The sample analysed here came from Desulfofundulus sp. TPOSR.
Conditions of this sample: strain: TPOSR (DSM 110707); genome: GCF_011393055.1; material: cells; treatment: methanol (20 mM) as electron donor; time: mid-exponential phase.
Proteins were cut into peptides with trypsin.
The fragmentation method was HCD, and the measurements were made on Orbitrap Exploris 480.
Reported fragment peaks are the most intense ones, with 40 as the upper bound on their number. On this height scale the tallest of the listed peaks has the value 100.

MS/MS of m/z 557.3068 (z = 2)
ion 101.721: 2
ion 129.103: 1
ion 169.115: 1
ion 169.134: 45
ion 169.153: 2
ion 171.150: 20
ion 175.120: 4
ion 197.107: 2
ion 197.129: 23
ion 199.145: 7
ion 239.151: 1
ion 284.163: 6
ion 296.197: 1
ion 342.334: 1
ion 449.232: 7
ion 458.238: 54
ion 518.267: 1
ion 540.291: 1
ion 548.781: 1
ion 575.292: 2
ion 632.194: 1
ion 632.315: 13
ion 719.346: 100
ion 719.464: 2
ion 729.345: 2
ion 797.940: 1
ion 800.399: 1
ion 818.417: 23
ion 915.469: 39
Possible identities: {"VVPVSGGNTQR": "99%"}
Chemical formula: C46H80N16O16; Calculated mass: 1112.5938 Da; Share of listed intensity explained: 95%; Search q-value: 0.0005; Source protein: Phenylacetate-coenzyme A ligase (SAMN02745219_02953, A0A1M6KRF4); Specificity: one end was not made by the enzyme; Residues the ladder does not order: N8-Q10
Peak annotations:
175.120,y1
518.267,y4
575.292,y5
632.315,y6
719.346,y7
818.417,y8
915.469,y9
458.238,y9^2+
199.145,b2
296.197,b3
800.399,y8-H2O
449.232,y9-H2O^2+
171.150,a2
169.134,int(VP-CO)
197.129,int(VP)
284.163,int(PVS)